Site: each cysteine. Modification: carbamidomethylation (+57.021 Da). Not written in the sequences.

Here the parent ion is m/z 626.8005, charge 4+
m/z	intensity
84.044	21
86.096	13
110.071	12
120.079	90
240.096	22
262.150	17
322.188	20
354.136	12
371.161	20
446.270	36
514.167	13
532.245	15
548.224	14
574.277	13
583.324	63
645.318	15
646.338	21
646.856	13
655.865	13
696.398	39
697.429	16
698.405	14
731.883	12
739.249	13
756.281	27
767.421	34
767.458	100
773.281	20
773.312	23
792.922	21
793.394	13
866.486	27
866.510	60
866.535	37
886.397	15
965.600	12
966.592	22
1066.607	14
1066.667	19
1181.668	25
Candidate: QQNCQGGFSSTQDTVVALHALSR
Conf.: good, 90%
Molecular formula: C103H166N34O37S
Calculated monoisotopic mass: 2503.1874 Da
Mass error: -5.8 ppm
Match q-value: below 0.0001
From protein: Alpha-2-macroglobulin (A2M, Q7SIH1)
Protein positions: 1278-1300
Species: Bos taurus
Peak identities: [(84.044, "imm(Q-NH3)"), (86.096, "imm(L/I)"), (110.071, "imm(H)"), (120.079, "imm(F)"), (240.096, "b2-NH3"), (262.150, "y2"), (322.188, "internal-ALH"), (354.136, "b3-NH3"), (371.161, "b3"), (446.270, "y4"), (514.167, "b4-NH3"), (583.324, "y5"), (646.856, "y12-NH3²⁺"), (756.281, "b7-NH3"), (767.458, "y7"), (773.312, "b7"), (792.922, "y15²⁺"), (866.510, "y8"), (965.600, "y9"), (1181.668, "y11")]

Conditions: Organism of origin: Homo sapiens. The digestion used trypsin. Note that the instrument was TripleTOF 5600.